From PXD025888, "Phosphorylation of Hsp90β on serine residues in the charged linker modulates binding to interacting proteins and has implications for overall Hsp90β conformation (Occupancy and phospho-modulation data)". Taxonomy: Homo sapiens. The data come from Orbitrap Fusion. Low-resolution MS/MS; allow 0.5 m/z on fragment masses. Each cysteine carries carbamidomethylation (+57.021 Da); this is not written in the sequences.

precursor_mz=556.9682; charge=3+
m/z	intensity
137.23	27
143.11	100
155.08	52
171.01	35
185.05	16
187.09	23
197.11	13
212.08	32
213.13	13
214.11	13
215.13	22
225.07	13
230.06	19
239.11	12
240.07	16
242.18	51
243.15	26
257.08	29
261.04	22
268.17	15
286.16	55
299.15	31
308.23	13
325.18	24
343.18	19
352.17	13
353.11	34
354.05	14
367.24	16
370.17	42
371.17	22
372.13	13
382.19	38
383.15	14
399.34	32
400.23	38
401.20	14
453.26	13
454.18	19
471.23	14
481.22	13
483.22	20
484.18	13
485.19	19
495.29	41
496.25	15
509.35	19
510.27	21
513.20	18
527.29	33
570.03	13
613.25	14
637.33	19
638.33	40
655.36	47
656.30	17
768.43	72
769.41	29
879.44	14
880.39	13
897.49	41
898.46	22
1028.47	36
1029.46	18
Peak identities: y1 at 155.08 | y2 at 286.16 | y3 at 399.34 | y4 at 527.29 | y5 at 655.36 | y6 at 768.43 | y7 at 897.49 | y8 at 1028.47 | b2 at 171.01 | b3 at 299.15 | b4 at 400.23 | b5 at 513.20 | y2-H2O at 268.17 | y4-NH3 at 510.27 | y5-H2O at 637.33 | y5-NH3 at 638.33 | y7-H2O at 879.44 | b5-H2O at 495.29 | a2 at 143.11 | b4-H2O or y3-NH3 at 382.19 | b4 iso1 at 401.20 | y5 iso1 at 656.30 | y6 iso1 at 769.41 | y7 iso1 at 898.46 | y8 iso1 at 1029.46
Potential peptides:
1. AVQTLQMELQQIMK[Label:13C(6)15N(2)] (confidence 99%)
PTMs: a heavy SILAC label on K14 | Formula: C65[13C]6H125N17[15N]2O22S2 | Calculated mass: 1667.8830 Da | Mass error: -0.1 ppm | Backbone bonds with an ion: 12 of 13 | Taxon: Homo sapiens | Measured neutral mass: 1667.883 Da